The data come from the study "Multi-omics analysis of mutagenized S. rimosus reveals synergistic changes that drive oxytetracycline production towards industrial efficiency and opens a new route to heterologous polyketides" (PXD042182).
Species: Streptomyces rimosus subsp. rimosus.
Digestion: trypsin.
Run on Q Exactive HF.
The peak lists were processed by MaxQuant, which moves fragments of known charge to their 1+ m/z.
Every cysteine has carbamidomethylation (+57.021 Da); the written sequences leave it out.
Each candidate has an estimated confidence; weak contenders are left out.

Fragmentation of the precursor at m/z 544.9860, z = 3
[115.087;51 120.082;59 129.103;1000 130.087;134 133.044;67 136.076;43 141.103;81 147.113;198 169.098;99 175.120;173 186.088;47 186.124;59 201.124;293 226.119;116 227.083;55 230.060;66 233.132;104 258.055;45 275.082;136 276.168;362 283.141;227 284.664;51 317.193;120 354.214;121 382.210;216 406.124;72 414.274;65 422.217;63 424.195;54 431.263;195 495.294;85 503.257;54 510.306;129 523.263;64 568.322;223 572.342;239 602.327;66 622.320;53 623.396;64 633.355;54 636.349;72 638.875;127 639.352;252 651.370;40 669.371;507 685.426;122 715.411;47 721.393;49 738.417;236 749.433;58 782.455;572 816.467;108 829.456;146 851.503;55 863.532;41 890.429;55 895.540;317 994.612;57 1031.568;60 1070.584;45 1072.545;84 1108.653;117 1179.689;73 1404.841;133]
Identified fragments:
  147.11 y1
  431.26 y5
  568.32 y6
  284.66 y6^2
  669.37 y7
  782.46 y8
  895.54 y9
  994.61 y10
  1108.65 y11
  1179.69 y12
  638.88 y13^2
  1404.84 y14
  639.35 b6
  738.42 b7
  851.50 b8
  129.10 y1-H2O
  130.09 y1-NH3
  622.32 b6-NH3
  721.39 b7-NH3
  201.12 a2
  141.10 internal PA-CO
  169.10 internal PA
  186.09 internal AN
  283.14 internal PAN
  382.21 internal PANV
  495.29 internal PANVI
Peptide matches:
1) DIKPANVIITHGGAVK (confidence 99%)
Calculated monoisotopic mass: 1631.9359 Da; Mass error: +0.2 ppm; Cleavages seen: 11 of 15; Order taken from the database: D1-I2, G12-V15